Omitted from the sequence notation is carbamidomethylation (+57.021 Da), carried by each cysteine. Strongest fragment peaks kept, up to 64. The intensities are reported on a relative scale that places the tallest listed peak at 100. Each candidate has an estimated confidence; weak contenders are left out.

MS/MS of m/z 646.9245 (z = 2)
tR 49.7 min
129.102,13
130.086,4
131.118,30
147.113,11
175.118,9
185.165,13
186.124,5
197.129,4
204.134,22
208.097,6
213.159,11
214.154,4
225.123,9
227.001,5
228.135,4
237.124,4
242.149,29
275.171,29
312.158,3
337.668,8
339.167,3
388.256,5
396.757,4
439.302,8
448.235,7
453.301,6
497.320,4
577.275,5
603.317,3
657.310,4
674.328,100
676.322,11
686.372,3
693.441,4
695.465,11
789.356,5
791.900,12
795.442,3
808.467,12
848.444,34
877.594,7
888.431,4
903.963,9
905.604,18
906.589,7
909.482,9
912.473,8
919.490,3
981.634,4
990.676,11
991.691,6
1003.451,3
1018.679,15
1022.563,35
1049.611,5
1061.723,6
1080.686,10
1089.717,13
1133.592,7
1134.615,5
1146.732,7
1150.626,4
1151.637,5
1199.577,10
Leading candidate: IVVLRNPLIAGK, confident
Mods: none; Error: +0.4 ppm; Explained intensity: 36%; Backbone bonds with an ion: 8 of 11; Organism: Homo sapiens; Neutral mass: 1291.834 Da; Termini: one end was not made by the enzyme
Labelled peaks:
m/z 129.102: y1-H2O
m/z 130.086: y1-NH3
m/z 147.113: y1
m/z 185.165: a2
m/z 186.124: y2-H2O
m/z 204.134: y2
m/z 213.159: b2
m/z 242.149: int(IAG)
m/z 275.171: y3
m/z 388.256: y4
m/z 396.757: b7^2+
m/z 453.301: b8^2+
m/z 695.465: b6
m/z 877.594: a8
m/z 905.604: b8
m/z 981.634: y9
m/z 1018.679: b9
m/z 1061.723: a10
m/z 1080.686: y10
m/z 1089.717: b10
m/z 1146.732: b11

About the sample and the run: Taxonomy: Homo sapiens. The enzyme used for digestion was trypsin. The measurements used Orbitrap Exploris 480 as the mass spectrometer and HCD for fragmentation.